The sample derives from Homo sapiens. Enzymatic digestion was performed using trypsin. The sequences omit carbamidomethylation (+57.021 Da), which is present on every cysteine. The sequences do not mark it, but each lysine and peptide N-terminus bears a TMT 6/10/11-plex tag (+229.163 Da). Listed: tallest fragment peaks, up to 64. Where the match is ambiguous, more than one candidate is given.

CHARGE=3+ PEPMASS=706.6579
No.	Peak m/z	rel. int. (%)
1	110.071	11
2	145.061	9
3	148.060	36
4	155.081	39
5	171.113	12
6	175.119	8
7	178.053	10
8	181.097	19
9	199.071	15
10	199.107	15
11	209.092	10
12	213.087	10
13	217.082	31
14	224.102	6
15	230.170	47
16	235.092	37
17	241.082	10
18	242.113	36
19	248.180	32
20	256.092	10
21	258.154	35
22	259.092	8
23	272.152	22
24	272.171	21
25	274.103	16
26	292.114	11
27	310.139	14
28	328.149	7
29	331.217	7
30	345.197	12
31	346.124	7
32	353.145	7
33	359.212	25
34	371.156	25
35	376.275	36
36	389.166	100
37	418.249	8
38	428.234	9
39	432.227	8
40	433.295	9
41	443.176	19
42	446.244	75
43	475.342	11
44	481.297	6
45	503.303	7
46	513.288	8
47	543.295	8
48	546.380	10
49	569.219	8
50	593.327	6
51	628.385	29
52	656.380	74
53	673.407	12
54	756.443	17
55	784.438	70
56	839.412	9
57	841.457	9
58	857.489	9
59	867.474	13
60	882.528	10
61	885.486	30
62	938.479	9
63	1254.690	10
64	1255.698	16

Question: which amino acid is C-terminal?
Glutamate, E.

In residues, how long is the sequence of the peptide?
Peptide length = 18 residues.

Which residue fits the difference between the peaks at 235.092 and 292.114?
Difference 57.022, in line with glycine (G) (residue mass 57.021).

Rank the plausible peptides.
ESPLQTPTEDGSEEPGSE 99%

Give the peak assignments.
389.166 y4
446.244 b2
656.380 b4
784.438 b5
230.170 cleaved tag
155.081 int. PG
235.092 y2
242.113 int. PGS
148.060 y1
217.082 y2-18
885.486 b6
628.385 a4
371.156 y4-18
359.212 b1
443.176 int. PTED
181.097 int. TP-18
756.443 a5
274.103 y3-18
199.107 int. TP
310.139 int. PTE-18
867.474 b6-18
171.113 int. TP-28
292.114 y3
241.082 int. EE-18
857.489 a6
428.234 b2-18
145.061 int. GS
418.249 a2
543.295 b3
259.092 int. EE
346.124 int. TED
328.149 int. PTE
331.217 a1
224.102 int. PGS-18

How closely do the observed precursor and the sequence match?
With a calculated m/z of 706.6568, the error comes to +1.5 ppm.

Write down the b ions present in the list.
b1, b2, b3, b4, b5 and b6.